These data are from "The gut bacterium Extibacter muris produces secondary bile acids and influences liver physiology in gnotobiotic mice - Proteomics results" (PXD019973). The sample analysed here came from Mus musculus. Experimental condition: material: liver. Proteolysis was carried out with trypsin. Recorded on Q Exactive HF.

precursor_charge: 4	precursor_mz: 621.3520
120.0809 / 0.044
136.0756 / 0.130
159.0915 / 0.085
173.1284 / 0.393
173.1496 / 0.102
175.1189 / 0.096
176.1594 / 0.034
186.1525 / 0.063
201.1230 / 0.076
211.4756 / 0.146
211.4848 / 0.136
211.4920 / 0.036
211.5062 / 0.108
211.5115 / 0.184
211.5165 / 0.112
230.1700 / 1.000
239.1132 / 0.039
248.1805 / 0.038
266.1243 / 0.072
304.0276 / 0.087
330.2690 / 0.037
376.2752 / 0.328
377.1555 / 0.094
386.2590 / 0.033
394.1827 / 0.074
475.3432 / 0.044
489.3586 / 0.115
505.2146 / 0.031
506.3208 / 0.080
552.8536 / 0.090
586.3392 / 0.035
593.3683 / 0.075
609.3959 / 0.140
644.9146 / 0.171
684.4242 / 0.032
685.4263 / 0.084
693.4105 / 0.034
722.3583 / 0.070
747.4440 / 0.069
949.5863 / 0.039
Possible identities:
* TVQQHQMVNQALK[+229.1629]EEIK[+229.1629] (99%)
Calculated monoisotopic mass: 2481.3779 Da
Intensity explained: 54%
Protein: BolA-like protein 3 (Bola3, Q8CEI1)
Measured neutral mass: 2481.379 Da
Order not shown by the fragments: T1-V2, Q3-Q6, M7-Q10
Peak identities:
173.13 a2
201.12 b2
230.17 cleaved tag
376.28 y1
394.18 int QQH
489.36 y2
552.85 y5(2+)
609.40 y6(2+)
644.91 y7(2+)
722.36 b6
747.44 y4